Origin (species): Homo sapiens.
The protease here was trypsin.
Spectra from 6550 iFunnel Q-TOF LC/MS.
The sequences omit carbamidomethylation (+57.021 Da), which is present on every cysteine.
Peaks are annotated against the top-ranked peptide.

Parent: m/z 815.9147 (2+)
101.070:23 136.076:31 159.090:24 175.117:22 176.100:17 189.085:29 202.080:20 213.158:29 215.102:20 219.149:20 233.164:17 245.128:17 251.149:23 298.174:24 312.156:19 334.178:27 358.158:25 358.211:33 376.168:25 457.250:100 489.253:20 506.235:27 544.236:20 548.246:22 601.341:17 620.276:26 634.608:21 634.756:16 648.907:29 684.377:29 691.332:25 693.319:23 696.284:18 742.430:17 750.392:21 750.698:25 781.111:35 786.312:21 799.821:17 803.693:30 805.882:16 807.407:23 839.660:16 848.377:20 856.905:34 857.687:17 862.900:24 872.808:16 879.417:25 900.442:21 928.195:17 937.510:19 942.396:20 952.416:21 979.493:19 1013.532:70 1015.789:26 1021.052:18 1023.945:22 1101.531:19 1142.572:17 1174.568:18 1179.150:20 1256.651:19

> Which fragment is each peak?
175.12 is y1 +R, 457.25 is y4 +PAN, 684.38 is y6 +NL, 900.44 is y8 +DT, 1013.53 is y9 +L, 1142.57 is y10 +E, 750.39 is y13^2 +PFL, 376.17 is b3 +MPF, 489.25 is b4 +L, 1174.57 is b10, 358.16 is b3-18, 807.41 is prec-17^2, 358.21 is internal-PFL

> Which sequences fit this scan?
MPFLELDTNLPANR (prob. 99%)

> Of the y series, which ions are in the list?
y1, y4, y6, y8, y9, y10 and y13.

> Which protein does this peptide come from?
D-dopachrome decarboxylase (DDT, P30046), residues 1 to 14 (shared; other genes: 1).

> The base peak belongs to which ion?
m/z 457.250 = y4; the last 4 residues (PANR), charge 1+.

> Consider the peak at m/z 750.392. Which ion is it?
m/z 750.392 is labelled y13^2, which refers to the last 13 residues (PFLELDTNLPANR), charge 2+.